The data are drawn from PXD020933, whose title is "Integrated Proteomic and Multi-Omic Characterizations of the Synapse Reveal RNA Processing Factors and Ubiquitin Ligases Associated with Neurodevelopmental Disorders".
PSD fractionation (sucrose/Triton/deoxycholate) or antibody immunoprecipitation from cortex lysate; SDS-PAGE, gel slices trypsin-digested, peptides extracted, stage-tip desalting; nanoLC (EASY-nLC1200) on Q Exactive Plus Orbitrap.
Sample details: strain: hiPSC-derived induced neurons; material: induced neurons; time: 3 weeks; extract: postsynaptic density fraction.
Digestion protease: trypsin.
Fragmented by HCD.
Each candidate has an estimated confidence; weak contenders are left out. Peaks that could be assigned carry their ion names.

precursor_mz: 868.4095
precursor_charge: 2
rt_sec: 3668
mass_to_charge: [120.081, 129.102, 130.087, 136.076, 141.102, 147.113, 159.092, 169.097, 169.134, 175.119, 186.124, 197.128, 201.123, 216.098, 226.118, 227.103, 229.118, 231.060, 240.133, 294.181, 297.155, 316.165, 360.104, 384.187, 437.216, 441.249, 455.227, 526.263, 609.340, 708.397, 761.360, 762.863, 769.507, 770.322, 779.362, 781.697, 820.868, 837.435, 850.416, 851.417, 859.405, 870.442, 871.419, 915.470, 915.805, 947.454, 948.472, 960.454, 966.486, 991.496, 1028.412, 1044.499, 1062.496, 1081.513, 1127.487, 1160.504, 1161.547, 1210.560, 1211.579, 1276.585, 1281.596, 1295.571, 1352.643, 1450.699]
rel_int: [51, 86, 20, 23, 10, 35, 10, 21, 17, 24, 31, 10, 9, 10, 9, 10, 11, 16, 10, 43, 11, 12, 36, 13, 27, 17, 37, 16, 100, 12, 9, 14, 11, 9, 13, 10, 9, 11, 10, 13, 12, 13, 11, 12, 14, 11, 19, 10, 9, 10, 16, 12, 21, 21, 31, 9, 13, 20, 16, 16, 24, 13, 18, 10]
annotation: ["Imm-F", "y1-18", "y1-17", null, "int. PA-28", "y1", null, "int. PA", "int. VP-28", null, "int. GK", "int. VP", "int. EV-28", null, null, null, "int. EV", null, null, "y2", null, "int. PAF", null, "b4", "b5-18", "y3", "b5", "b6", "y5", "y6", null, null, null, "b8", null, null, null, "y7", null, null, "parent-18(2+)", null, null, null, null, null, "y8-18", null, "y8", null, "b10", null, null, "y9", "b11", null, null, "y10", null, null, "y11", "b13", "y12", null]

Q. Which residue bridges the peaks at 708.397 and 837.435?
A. It works out to 129.038, which fits glutamate (E) (residue mass 129.043).

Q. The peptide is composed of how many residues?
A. Peptide length = 16 residues.

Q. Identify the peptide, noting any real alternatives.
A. [Gln->pyro-Glu]-QSGKAAEDEEVPAFFK, 90%

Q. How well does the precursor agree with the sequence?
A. Theoretical m/z 868.4123; mass error -3.2 ppm.

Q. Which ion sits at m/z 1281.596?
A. m/z 1281.596 corresponds to y11, i.e. the last 11 residues (AEDEEVPAFFK), charge 1+.

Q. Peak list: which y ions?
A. y1, y2, y3, y5, y6, y7, y8, y9, y10, y11 and y12.